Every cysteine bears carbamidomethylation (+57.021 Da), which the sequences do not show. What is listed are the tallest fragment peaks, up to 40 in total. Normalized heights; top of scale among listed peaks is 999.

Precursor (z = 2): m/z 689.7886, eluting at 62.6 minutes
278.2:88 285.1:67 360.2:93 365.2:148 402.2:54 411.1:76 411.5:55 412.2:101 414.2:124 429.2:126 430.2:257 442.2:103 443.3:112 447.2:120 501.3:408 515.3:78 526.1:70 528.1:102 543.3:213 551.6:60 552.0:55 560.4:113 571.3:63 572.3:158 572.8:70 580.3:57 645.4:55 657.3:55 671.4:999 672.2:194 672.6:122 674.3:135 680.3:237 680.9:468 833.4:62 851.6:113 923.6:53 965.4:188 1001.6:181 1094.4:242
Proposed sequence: NGLENYCYSMK, 99%
Formula: C58H87N15O20S2 | Calculated monoisotopic mass: 1377.5693 Da | Share of listed intensity explained: 44% | Backbone bonds with an ion: 4 of 10 | Observed mass: 1377.563 Da | Residues the ladder does not order: N1-L3, N5-Y8, M10-K11
Interpreted peaks: 278.2 -> y2+, 285.1 -> b3+, 365.2 -> y3+, 414.2 -> b4+, 528.1 -> y4+ or b5+, 671.4 -> y5-NH3+, 674.3 -> b6-NH3+, 680.9 -> precursor-H2O++, 851.6 -> y6+ or b7+, 965.4 -> y7+, 1094.4 -> y8+

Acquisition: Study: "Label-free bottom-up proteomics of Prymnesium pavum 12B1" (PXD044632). Origin (species): Prymnesium parvum. Digestion was done with trypsin. Fragmentation: CID; instrument: Orbitrap Fusion. The fragment scans are low resolution (about ±0.5 m/z).